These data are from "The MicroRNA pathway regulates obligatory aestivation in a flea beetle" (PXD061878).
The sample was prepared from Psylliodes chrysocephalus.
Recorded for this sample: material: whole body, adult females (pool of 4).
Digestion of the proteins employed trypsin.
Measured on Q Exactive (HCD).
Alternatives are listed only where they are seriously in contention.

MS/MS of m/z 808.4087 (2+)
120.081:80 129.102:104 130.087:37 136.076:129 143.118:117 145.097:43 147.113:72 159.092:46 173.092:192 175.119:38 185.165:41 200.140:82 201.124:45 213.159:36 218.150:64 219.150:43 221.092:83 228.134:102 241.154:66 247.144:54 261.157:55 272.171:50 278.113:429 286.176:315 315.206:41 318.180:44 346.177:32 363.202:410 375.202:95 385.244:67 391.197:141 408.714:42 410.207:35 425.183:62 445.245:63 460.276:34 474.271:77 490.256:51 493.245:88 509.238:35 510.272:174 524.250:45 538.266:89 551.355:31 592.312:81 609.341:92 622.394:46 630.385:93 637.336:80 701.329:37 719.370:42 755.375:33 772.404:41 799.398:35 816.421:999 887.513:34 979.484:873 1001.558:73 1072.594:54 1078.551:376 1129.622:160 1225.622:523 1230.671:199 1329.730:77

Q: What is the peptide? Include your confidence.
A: YGGIFVYPATTSSPR (very strong)

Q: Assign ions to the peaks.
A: y8 (816.421) | y9 (979.484) | y11 (1225.622) | b3 (278.113) | a4 (363.202) | y10 (1078.551) | internal AT (173.092) | a5 (510.272) | b4 (391.197) | imm Y (136.076) | internal GGI (228.134) | internal GGIF (375.202) | a6 (609.341) | b5 (538.266) | b2 (221.092) | b6 (637.336) | imm F (120.081) | internal IF (261.157) | internal FV (247.144) | y2 (272.171) | internal GIF (318.180) | internal FV-CO (219.150) | internal AT-CO (145.097) | y7 (719.370) | y8 2+ (408.714) | y1 (175.119) | internal FVY (410.207) | precursor-H2O 2+ (799.398)

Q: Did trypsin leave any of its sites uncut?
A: The peptide contains none.

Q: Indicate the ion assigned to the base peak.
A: The signal at m/z 816.421 is annotated y8: the last 8 residues (PATTSSPR), charge 1+.

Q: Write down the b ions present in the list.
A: b2, b3, b4, b5 and b6.